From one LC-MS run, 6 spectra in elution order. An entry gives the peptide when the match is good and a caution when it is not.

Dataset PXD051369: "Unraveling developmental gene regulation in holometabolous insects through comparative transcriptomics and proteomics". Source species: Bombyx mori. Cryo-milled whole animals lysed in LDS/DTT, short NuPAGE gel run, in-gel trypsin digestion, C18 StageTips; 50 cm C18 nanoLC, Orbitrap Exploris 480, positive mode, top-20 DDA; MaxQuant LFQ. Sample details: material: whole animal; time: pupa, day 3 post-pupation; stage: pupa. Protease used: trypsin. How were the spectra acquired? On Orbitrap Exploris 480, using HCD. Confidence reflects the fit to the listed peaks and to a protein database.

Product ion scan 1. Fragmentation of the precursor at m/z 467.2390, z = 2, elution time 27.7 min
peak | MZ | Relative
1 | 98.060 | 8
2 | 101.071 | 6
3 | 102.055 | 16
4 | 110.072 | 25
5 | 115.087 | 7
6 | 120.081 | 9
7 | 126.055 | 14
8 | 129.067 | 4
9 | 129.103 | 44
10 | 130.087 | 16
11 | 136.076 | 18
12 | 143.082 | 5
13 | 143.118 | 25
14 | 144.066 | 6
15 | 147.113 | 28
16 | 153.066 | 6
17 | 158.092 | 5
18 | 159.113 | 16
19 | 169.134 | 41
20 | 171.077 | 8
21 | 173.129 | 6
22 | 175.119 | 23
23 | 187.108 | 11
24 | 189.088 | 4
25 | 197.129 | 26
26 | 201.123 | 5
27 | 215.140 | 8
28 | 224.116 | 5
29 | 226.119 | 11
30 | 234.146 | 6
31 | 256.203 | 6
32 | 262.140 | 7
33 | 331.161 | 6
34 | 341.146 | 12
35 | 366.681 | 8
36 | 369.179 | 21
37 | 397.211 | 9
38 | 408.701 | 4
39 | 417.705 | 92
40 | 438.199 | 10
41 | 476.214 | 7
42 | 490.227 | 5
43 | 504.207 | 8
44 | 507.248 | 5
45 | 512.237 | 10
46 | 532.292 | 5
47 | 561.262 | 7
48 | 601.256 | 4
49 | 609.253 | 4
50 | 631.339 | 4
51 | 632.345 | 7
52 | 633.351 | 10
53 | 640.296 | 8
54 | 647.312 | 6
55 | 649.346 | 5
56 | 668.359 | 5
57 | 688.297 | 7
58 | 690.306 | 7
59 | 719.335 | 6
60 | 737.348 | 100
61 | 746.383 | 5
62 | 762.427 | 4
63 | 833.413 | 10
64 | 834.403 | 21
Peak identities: immonium Q 101.071, y1-H2O 129.103, y1-NH3 130.087, immonium Y 136.076, y1 147.113, a2 169.134, b2 197.129, int(PQ) 226.119, y2 234.146, int(PQD) 341.146, y6++ 369.179, y3 397.211, y7-H2O++ 408.701, y7++ 417.705, int(PPQD) 438.199, int(PQDY) 504.207, y4 512.237, y5 640.296, int(PPQDYS) 688.297, y6-H2O 719.335, y6 737.348, y7 834.403
Top hit: VPPQDYSK (0.99)
Modified residues: none | Source protein: Dihydrolipoyllysine-residue succinyltransferase component of 2-oxoglutarate dehydrogenase complex, mitochondrial (A0A8R2R8L7) | Location: 221-228 | Protein's organism: Bombyx mori | Observed mass: 932.463 Da | Order not shown by the fragments: none

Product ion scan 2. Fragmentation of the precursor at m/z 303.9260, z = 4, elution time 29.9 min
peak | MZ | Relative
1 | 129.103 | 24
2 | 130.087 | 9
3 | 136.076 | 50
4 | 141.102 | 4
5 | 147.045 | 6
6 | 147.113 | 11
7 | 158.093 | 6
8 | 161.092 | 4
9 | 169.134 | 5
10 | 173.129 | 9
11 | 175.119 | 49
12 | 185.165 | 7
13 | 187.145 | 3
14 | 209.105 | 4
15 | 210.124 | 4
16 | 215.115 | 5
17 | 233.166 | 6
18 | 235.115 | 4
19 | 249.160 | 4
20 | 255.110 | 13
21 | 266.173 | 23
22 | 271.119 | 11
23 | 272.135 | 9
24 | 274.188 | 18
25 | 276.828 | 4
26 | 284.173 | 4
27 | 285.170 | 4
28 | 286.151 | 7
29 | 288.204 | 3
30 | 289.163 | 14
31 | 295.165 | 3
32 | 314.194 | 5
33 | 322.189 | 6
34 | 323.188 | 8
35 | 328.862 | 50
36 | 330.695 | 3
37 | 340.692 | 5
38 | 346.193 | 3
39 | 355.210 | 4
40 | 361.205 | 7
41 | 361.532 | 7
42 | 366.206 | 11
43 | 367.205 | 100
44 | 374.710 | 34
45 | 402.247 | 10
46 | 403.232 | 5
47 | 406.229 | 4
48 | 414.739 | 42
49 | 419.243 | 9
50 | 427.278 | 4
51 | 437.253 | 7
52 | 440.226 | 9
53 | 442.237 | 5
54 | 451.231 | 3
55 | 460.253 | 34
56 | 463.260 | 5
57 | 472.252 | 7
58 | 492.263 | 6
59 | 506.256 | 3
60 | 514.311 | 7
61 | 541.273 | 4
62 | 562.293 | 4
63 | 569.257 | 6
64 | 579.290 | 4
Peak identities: no assignments
Top hit: unknown
Observed mass: 1211.675 Da

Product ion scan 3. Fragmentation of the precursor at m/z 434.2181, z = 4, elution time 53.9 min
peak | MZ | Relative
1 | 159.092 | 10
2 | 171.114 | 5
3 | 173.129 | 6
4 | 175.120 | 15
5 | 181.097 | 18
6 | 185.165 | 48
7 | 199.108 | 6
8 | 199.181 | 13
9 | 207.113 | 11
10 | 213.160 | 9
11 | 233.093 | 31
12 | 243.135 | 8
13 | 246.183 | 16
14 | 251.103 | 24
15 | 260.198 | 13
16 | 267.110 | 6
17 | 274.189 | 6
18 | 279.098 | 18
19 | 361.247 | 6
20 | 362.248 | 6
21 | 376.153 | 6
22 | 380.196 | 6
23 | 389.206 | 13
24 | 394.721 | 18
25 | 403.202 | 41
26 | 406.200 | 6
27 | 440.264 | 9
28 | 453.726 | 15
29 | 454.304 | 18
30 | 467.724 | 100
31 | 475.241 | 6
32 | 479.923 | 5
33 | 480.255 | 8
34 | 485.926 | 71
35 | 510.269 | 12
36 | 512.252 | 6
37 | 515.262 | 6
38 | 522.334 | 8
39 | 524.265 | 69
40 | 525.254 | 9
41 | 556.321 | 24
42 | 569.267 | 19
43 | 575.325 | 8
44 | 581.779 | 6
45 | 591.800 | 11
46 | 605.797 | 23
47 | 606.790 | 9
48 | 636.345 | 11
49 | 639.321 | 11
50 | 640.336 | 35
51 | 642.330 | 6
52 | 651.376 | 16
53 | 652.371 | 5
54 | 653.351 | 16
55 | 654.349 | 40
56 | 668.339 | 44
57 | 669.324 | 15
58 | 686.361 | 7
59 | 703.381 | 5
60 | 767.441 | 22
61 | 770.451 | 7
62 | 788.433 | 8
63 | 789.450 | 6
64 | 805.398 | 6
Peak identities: y2 246.183, a2 251.103, b2 279.098, b3 376.153, int(HEL) 380.196, y6++ 394.721, int(ELY) 406.200, y12+++ 485.926, int(PREE) 512.252, y4 522.334, y13+++ 524.265, int(PREEG) 569.267, y5 651.376, int(PREEGV) 668.339, y6 788.433
Top hit: YDPREEGVHELYVK (0.98)
Modified residues: none | Observed mass: 1732.843 Da | Order not shown by the fragments: R4-V8, L11-Y12, V13-K14

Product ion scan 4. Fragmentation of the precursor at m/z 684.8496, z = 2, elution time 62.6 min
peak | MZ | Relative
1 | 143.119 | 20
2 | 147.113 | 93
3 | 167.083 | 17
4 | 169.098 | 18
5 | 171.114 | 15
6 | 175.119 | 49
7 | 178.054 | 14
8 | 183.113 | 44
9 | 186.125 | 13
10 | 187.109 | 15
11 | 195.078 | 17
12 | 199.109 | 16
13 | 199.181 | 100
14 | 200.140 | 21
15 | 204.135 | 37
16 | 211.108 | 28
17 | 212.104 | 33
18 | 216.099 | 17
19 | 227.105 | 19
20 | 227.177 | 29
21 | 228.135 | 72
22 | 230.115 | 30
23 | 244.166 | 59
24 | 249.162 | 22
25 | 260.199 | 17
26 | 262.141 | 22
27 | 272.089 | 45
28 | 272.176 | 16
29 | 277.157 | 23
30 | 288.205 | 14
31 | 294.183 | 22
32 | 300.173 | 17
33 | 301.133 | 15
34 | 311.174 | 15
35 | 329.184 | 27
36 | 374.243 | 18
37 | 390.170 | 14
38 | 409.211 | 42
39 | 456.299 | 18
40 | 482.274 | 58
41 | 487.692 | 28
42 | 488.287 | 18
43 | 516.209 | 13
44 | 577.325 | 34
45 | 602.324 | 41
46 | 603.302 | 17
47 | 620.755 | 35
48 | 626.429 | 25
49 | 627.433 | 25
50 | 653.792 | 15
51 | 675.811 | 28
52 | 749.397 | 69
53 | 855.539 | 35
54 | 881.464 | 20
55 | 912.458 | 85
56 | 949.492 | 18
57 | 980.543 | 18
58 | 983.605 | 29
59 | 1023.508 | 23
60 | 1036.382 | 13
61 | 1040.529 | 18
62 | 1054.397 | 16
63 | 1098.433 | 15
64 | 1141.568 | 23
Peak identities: y1 147.113, a2 200.140, b2-NH3 211.108, b2 228.135, y2 260.199, b3-H2O 311.174, b3 329.184, y3 374.243, y4 488.287, y5 602.324, y6 749.397, y7 912.458, y8-NH3 1023.508, y8 1040.529, y9 1141.568
Top hit: LNTQYFNNNLK (0.99)
Modified residues: none | Source protein: Uncharacterized protein (A0A8R2R8H9) | Location: 18-28 | Protein's organism: Bombyx mori | Observed mass: 1367.685 Da | Order not shown by the fragments: L1-N2

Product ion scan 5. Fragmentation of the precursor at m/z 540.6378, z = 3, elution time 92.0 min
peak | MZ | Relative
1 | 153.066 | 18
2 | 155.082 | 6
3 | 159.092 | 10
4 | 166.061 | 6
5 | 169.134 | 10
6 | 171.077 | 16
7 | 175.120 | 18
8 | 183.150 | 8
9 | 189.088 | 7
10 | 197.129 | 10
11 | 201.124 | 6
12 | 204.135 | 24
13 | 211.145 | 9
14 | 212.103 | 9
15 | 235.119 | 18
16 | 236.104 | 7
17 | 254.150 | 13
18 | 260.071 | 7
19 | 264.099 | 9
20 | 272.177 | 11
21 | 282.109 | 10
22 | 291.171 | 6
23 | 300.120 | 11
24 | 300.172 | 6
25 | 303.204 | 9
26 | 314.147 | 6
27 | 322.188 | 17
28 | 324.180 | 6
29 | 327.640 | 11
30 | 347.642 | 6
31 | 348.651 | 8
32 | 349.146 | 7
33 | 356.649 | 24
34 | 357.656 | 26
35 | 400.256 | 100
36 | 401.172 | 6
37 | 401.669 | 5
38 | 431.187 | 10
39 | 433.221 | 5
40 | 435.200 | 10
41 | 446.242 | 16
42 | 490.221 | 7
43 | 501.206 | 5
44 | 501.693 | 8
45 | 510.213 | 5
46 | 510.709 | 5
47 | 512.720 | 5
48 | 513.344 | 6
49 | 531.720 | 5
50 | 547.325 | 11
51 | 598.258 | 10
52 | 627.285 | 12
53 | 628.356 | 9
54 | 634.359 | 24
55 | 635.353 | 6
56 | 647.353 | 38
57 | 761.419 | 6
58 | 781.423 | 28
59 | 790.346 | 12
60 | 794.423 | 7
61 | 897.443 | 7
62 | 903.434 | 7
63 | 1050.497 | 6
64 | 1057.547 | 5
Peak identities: immonium W 159.092, y2 204.135, int(PVG) 254.150, a2 272.177, b2 300.172, y3 303.204, y4 400.256, int(PHAE) 435.200, y5 513.344, b7 897.443
Top hit: IWPHAEYPLIPVGK (0.90)
Modified residues: none | Observed mass: 1618.892 Da | Order not shown by the fragments: I1-W2, P3-Y7, P8-L9, G13-K14

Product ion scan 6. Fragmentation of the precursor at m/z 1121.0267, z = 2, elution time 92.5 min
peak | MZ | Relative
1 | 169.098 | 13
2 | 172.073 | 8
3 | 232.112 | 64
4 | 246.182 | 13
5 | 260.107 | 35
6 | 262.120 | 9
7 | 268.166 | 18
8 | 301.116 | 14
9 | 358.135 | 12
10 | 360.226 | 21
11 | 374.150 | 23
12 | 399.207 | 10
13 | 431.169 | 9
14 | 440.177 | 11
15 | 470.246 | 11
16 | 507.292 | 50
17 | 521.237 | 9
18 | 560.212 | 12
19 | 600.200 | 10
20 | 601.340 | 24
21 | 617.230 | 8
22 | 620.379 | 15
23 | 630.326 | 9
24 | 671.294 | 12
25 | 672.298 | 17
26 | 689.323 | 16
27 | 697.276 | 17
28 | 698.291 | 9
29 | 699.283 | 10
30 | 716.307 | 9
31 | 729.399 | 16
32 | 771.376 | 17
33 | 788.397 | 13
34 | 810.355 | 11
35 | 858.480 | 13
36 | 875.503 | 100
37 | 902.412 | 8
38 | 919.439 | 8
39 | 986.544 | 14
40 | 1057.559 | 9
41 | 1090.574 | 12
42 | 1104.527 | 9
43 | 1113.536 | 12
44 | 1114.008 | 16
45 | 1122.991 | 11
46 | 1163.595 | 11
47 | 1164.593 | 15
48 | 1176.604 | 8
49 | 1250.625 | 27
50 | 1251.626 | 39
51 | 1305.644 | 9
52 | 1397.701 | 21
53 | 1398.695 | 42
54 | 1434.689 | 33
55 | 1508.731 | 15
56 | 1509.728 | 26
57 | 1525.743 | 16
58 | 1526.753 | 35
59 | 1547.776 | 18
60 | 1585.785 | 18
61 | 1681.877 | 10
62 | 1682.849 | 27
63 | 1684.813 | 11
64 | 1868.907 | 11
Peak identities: int(NG) 172.073, a2 232.112, y2 246.182, b2 260.107, int(FN) 262.120, int(NGE) 301.116, int(NGEG) 358.135, y3 360.226, b3 374.150, b4 431.169, y4 507.292, b5 560.212, y5 620.379, int(PGTIFN) 630.326, b7-H2O 698.291, b7-NH3 699.283, b7 716.307, y8-NH3 858.480, y8 875.503, y10 1163.595, y10 M+1 1164.593, y11 1250.625, y11 M+1 1251.626, y12 1397.701, y13-NH3 1508.731, y13-NH3 M+1 1509.728, y13 1525.743
Top hit: C[+57.0215]VNGEGVQFSC[+57.0215]QPGTIFNVK (0.99)
Modified residues: carbamidomethylation on C1 and carbamidomethylation on C11 | Observed mass: 2240.039 Da | Order not shown by the fragments: C1-V2, G6-V7, C11-Q12, P13-T15, V19-K20